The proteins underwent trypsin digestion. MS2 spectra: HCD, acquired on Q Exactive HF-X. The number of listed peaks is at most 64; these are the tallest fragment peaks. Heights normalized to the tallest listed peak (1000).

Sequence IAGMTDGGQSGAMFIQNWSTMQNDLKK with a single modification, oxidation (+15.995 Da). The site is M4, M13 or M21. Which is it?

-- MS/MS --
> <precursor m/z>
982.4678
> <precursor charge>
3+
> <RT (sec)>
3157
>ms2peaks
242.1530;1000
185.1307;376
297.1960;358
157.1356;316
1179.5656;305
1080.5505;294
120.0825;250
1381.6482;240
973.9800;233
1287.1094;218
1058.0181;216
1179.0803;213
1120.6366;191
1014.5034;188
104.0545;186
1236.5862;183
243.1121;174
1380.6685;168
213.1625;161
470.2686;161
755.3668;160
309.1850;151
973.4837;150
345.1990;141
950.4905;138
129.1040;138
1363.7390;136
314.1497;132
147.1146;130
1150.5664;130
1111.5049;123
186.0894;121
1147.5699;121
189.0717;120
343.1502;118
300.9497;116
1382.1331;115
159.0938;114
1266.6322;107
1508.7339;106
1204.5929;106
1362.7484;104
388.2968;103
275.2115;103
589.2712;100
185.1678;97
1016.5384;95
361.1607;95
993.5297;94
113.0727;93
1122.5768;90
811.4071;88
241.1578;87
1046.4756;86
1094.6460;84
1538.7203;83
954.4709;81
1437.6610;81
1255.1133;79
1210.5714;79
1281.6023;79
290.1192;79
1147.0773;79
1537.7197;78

Modified at M21: IAGMTDGGQSGAMFIQNWSTM[+15.9949]QNDLKK. There is a fit between y9 at 1080.5505, y10 at 1266.6322 and y11 at 1380.6685 and M21, and none between y9 at 1080.5505, y10 at 1266.6322 and y11 at 1380.6685 and M13. The signal assigned to y18^2 at 1058.0181, y9 at 1080.5505 and y23^2 at 1287.1094 is compatible with M21 and not with M4.

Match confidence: confident
Peak labels: y1 147.11, y2 275.21, y3 388.30, y5^2 309.19, y9 1080.55, y10 1266.63, y11 1380.67, y12 1508.73, y13^2 811.41, y17^2 1014.50, y18^2 1058.02, y20^2 1150.57, y21^2 1179.08, y22^2 1236.59, y23^2 1287.11, b2 185.13, b3 242.15, b6 589.27, b12 1046.48, b15 1437.66, y1-18 129.10, y21-64^2 1147.08, y23-64^2 1255.11, a2 157.14, internal-GQ 186.09, internal-GM 189.07, internal-QN 243.11, internal-GMT 290.12, internal-AGMT 361.16, Imm-M 104.05, Imm-F 120.08, Imm-W 159.09, y21-64^2 iso1 1147.57